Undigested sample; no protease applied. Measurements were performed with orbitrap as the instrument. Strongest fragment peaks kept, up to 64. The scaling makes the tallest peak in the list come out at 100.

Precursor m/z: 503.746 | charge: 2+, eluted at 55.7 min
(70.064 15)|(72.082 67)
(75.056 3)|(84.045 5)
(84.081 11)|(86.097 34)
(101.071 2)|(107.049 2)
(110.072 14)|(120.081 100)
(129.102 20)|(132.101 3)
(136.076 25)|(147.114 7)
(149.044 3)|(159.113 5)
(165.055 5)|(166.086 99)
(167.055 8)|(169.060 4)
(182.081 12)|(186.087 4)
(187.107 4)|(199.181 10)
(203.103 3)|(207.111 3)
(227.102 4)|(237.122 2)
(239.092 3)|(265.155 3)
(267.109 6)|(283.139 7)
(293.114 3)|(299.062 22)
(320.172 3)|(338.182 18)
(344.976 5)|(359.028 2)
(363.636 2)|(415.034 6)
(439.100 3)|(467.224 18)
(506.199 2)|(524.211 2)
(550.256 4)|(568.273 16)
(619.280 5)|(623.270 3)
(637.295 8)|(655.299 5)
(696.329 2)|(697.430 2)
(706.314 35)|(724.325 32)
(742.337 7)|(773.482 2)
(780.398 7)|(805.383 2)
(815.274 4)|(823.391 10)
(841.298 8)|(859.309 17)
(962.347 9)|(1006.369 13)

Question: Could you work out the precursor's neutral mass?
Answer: By the relation M = (m/z − 1.00728) × 2, M is 1005.477 Da.

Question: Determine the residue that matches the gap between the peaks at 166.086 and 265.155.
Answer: The match is valine (V): gap 99.069, residue mass 99.068.

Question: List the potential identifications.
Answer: SLHETSSVF
Match probability: 99%

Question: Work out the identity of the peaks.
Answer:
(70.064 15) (unassigned)|(72.082 67) (imm V)
(75.056 3) (unassigned)|(84.045 5) (imm E-H2O)
(84.081 11) (unassigned)|(86.097 34) (imm L/I)
(101.071 2) (unassigned)|(107.049 2) (unassigned)
(110.072 14) (imm H)|(120.081 100) (imm F)
(129.102 20) (unassigned)|(132.101 3) (unassigned)
(136.076 25) (unassigned)|(147.114 7) (unassigned)
(149.044 3) (unassigned)|(159.113 5) (int SV-CO)
(165.055 5) (unassigned)|(166.086 99) (y1)
(167.055 8) (unassigned)|(169.060 4) (unassigned)
(182.081 12) (unassigned)|(186.087 4) (unassigned)
(187.107 4) (int SV)|(199.181 10) (unassigned)
(203.103 3) (unassigned)|(207.111 3) (unassigned)
(227.102 4) (unassigned)|(237.122 2) (unassigned)
(239.092 3) (unassigned)|(265.155 3) (y2)
(267.109 6) (int HE)|(283.139 7) (unassigned)
(293.114 3) (unassigned)|(299.062 22) (unassigned)
(320.172 3) (b3-H2O)|(338.182 18) (b3)
(344.976 5) (unassigned)|(359.028 2) (unassigned)
(363.636 2) (unassigned)|(415.034 6) (unassigned)
(439.100 3) (unassigned)|(467.224 18) (b4)
(506.199 2) (unassigned)|(524.211 2) (unassigned)
(550.256 4) (unassigned)|(568.273 16) (b5)
(619.280 5) (unassigned)|(623.270 3) (unassigned)
(637.295 8) (b6-H2O)|(655.299 5) (b6)
(696.329 2) (unassigned)|(697.430 2) (unassigned)
(706.314 35) (unassigned)|(724.325 32) (b7-H2O)
(742.337 7) (b7)|(773.482 2) (unassigned)
(780.398 7) (unassigned)|(805.383 2) (unassigned)
(815.274 4) (unassigned)|(823.391 10) (b8-H2O)
(841.298 8) (unassigned)|(859.309 17) (unassigned)
(962.347 9) (unassigned)|(1006.369 13) (unassigned)